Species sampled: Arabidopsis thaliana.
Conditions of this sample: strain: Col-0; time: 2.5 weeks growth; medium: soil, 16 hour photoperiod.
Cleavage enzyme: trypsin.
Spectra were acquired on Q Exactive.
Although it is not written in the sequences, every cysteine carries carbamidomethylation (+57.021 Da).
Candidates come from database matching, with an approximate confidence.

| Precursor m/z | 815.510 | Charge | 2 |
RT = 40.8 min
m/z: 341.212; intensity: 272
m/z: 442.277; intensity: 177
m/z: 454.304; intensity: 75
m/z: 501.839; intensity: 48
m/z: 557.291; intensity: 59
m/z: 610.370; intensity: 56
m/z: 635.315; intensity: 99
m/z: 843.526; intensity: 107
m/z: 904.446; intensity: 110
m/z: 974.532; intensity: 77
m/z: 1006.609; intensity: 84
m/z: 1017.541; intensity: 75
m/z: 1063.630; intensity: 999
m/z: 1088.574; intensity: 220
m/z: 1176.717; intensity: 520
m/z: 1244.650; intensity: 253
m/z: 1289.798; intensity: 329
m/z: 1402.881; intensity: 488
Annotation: b4 = 454.30; y8 = 1006.61; y9 = 1063.63; y10 = 1176.72; y11 = 1289.80; y12 = 1402.88
Proposed sequence: VQLLLGYLVQSIKR
Certainty: strong, 90%
Elemental formula: C76H132N20O19
Monoisotopic mass: 1628.9978 Da
Observed mass: 1629.005 Da
Stretches of unproven order: V1-Q2, Y7-R14
Probable co-eluting peptide: RSVYEPLQTGLIAIDSM[+15.9949]IPIGR (3+, m/z 815.78): y4 = 442.28; b5 = 635.32; y9 = 1017.54; y10 = 1088.57